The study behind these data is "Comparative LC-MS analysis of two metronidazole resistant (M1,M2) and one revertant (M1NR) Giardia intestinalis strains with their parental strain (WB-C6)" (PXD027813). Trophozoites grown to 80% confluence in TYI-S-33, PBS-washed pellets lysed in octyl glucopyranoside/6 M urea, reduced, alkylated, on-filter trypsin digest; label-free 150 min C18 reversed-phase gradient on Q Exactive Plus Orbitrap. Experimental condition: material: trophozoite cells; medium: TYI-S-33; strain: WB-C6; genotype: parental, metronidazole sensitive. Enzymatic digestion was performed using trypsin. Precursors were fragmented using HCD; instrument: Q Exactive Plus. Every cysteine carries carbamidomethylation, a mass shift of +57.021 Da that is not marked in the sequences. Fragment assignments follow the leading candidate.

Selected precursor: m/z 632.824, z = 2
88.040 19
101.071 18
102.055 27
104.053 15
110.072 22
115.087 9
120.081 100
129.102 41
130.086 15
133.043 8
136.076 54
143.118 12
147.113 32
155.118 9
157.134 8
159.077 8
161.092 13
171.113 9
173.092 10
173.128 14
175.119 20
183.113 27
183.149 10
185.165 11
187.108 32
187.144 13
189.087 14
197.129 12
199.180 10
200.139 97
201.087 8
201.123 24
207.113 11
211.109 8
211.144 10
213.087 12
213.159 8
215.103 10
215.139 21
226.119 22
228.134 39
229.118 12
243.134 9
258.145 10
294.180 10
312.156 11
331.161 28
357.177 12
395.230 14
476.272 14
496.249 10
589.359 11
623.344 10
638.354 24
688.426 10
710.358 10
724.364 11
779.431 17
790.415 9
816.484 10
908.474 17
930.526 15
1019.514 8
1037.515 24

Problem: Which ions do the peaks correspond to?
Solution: 147.113: y1 +K | 294.180: y2 +F | 395.230: y3 +T | 623.344: y5 +DI | 779.431: y7 +GV | 908.474: y8 +E | 1037.515: y9 +E | 228.134: b2 +NL | 357.177: b3 +E | 129.102: y1-18 | 130.086: y1-17 | 211.109: b2-17 | 200.139: a2 | 88.040: immonium D | 102.055: immonium E | 120.081: immonium F

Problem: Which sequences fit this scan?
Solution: NLEEGVDITFK (very high)

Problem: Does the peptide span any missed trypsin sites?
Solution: The peptide contains none.